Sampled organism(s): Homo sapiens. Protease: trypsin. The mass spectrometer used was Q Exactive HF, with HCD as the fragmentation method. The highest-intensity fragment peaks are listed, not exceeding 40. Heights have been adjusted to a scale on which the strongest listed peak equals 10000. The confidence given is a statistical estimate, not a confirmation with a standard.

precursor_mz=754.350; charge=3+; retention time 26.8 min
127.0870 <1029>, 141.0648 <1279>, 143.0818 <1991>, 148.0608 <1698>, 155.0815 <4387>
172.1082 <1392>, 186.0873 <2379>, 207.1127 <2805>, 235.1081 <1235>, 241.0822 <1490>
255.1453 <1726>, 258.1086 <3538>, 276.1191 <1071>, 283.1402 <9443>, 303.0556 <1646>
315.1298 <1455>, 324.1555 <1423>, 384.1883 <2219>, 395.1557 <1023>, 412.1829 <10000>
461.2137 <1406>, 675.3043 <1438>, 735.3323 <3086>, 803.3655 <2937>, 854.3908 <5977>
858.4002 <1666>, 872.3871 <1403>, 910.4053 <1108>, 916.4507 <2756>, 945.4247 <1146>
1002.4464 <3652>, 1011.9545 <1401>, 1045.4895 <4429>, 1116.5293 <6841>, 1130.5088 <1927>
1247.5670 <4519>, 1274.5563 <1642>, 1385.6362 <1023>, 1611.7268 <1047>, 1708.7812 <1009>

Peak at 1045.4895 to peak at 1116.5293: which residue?
The separation is 71.0398, consistent with alanine (A) at residue mass 71.0371.

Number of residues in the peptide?
Residues: 20.

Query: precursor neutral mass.
The neutral mass is 2260.028 Da, from (m/z − 1.00728) × 3.

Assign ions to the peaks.
148.0608	y1
276.1191	y2
675.3043	y5
803.3655	y6
916.4507	y7
1045.4895	y8
1116.5293	y9
1247.5670	y10
854.3908	y14^2
143.0818	b2
258.1086	y2-H2O
910.4053	y15-NH3^2
1002.4464	y17-H2O^2
127.0870	internal PG-CO
155.0815	internal PG
186.0873	internal GQ
283.1402	internal PGQ
315.1298	internal GQE
324.1555	internal EPP
412.1829	internal PGQE
461.2137	internal PPEH

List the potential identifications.
AAPGQEPPEHMAELQRNEQE
Probability: 99%

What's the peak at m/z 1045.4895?
The ion at m/z 1045.4895 is y8, corresponding to the last 8 residues (ELQRNEQE), charge 1+.

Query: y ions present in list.
y1, y2, y5, y6, y7, y8, y9, y10 and y14.